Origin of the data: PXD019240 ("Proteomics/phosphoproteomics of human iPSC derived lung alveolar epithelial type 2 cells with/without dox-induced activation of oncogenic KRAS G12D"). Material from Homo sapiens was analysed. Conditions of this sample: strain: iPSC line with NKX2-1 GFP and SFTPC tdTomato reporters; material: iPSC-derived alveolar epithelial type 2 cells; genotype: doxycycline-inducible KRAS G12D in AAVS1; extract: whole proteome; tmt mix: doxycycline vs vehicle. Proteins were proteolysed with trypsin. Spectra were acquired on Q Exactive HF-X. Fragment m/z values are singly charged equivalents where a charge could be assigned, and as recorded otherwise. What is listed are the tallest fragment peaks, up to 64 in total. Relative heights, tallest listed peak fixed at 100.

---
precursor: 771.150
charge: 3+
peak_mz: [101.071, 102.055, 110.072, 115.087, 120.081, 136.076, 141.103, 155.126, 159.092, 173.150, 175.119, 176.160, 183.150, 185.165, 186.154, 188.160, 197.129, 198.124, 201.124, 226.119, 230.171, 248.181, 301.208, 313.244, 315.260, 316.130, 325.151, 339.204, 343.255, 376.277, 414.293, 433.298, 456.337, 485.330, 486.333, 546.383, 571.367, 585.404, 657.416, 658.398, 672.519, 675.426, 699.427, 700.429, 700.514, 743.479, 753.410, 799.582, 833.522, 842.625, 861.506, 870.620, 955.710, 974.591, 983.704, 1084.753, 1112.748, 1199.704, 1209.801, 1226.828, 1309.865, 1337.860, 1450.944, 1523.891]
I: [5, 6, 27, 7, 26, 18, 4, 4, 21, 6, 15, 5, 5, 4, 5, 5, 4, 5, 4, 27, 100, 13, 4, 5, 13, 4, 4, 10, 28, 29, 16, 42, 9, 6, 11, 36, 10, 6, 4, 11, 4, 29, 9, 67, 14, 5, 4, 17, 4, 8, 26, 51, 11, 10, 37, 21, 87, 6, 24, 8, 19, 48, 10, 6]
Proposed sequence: [TMT6plex]-LK[TMT6plex]VALEPQLWELGK[TMT6plex]
Match confidence: firm, 99%
Formula: C101[13C]12H186N21[15N]3O26 | Bond coverage: 13 of 13 | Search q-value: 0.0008 | Protein: Lysophospholipid acyltransferase LPCAT4 (LPCAT4, Q643R3) | Position in protein: 318-331
Peaks accounted for:
101.071: imm. Q
102.055: imm. E
159.092: imm. W
198.124: internal-PQ-CO
226.119: internal-PQ
230.171: cleaved tag
315.260: a1
316.130: internal-WE
339.204: internal-PQL
343.255: b1
376.277: y1
433.298: y2
546.383: y3
657.416: y4-H2O
658.398: y4-NH3
672.519: a2
675.426: y4
700.514: b2
799.582: b3
842.625: a4
861.506: y5
870.620: b4
955.710: a5
974.591: y6
983.704: b5
1084.753: a6
1112.748: b6
1199.704: y8
1209.801: b7
1309.865: a8
1337.860: b8
1450.944: b9